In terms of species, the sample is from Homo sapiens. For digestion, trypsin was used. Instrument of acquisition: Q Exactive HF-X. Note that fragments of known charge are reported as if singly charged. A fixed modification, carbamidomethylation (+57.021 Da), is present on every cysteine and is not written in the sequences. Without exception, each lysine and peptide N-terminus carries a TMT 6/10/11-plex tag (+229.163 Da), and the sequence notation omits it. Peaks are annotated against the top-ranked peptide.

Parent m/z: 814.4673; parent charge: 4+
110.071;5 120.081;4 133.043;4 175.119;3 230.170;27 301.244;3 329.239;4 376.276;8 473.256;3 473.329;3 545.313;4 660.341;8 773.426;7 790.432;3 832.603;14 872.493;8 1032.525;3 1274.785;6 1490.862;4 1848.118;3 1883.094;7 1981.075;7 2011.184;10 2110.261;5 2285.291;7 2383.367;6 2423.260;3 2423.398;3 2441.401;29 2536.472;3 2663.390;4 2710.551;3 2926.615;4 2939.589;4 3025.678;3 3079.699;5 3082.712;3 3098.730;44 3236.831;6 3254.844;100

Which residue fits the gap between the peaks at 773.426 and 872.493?
The gap is 99.067, which matches valine (V), residue mass 99.068.

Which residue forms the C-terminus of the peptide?
K (lysine).

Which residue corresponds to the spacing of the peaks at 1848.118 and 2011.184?
A difference of 163.066 is observed; it matches tyrosine (Y), residue mass 163.063.

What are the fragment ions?
- 376.276: y(1)
- 832.603: y(3)
- 1274.785: y(7)
- 1490.862: y(9)
- 1848.118: y(10)
- 2011.184: y(11)
- 2110.261: y(12)
- 2383.367: y(14)
- 2710.551: y(17)
- 2926.615: y(19)
- 329.239: b(1)
- 545.313: b(3)
- 660.341: b(4)
- 773.426: b(5)
- 872.493: b(6)
- 1032.525: b(7)
- 1981.075: b(13)
- 2423.260: b(17)
- 301.244: a(1)
- 3254.844: precursor
- 133.043: C(cam) immonium
- 230.170: intact tag

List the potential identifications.
VTDDLVCLVYKTDQAQDVKK [99%]

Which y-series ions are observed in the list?
y1, y3, y7, y9, y10, y11, y12, y14, y17 and y19.